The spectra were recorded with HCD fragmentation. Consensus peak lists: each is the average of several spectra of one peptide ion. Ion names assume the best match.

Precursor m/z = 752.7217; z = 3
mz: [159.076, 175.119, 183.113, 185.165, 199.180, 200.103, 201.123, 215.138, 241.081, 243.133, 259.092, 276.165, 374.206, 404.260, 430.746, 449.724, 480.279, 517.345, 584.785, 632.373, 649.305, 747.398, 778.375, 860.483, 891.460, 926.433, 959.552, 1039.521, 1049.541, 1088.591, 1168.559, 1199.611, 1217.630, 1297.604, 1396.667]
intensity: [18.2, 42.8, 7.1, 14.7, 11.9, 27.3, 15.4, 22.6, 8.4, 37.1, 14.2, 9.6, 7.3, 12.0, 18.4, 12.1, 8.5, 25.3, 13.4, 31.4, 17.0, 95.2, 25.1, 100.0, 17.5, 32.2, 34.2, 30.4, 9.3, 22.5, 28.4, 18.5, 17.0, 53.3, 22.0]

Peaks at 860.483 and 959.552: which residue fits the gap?
The spacing comes out at 99.069. That corresponds to valine (V), residue mass 99.068.

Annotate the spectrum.
159.076,b2+
175.119,y1+
215.138,int(LE-CO)
241.081,int(EE-H2O)
243.133,int(LE)
259.092,int(EE)
276.165,y2+
374.206,y6++
404.260,y3+
430.746,y7++
480.279,y8++
517.345,y4+
584.785,b10++
632.373,y5+
649.305,b11++
747.398,y6+
860.483,y7+
926.433,b8+
959.552,y8+
1039.521,b9+
1049.541,y17++
1088.591,y9+
1168.559,b10+
1199.611,y10-H2O+
1217.630,y10+
1297.604,b11+
1396.667,b12+

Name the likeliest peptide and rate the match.
TGSYFRDVLEEVIDDLKTR (0.99)

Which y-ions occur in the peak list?
y1, y2, y3, y4, y5, y6, y7, y8, y9, y10 and y17.